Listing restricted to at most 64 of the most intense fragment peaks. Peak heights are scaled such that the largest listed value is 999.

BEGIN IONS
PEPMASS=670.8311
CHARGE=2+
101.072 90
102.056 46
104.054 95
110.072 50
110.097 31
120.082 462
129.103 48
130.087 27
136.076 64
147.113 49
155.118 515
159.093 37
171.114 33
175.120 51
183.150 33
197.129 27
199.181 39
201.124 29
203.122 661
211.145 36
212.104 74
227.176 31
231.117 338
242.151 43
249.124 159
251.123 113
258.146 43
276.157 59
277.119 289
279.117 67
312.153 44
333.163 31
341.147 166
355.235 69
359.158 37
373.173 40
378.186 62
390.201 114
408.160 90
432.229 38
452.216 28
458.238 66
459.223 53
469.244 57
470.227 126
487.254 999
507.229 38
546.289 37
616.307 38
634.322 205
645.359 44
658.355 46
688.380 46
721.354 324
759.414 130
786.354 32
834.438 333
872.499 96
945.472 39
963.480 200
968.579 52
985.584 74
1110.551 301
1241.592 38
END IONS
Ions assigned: y1 +K 147.113; y2 +E 276.157; y3 +N 390.201; y4 +P 487.254; y5 +F 634.322; y6 +S 721.354; y7 +L 834.438; y8 +E 963.480; y9 +F 1110.551; y10 +M 1241.592; b2 +VM 231.117; b3 +F 378.186; b4 +E 507.229; y1-H2O 129.103; y1-NH3 130.087; y2-H2O 258.146; y3-NH3 373.173; y4-H2O 469.244; y4-NH3 470.227; y5-H2O 616.307; y8-H2O 945.472; a2 203.122; internal LS 201.124; internal PN 212.104; internal FE-CO 249.124; internal MF-CO 251.123; internal FE 277.119; internal MF 279.117; internal PNE 341.147; internal MFE 408.160; Imm-E 102.056; Imm-M 104.054; Imm-F 120.082
Sequence: VMFELSFPNEK
Confidence: 99%
Mods: none
Elemental formula: C62H93N13O18S
Monoisotopic mass: 1339.6482 Da
Precursor error: -0.4 ppm
Share of listed intensity explained: 74%
Backbone bonds with an ion: 10 of 10
Protein's organism: Streptomyces rimosus
Neutral mass: 1339.648 Da

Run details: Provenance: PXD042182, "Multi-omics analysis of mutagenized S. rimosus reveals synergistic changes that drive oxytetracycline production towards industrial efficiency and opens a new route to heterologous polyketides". The biological source of the sample is Streptomyces rimosus subsp. rimosus. The sample: material: cells. Protein cleavage by trypsin. The instrument was Q Exactive HF. The peak lists were processed by MaxQuant, which moves fragments of known charge to their 1+ m/z.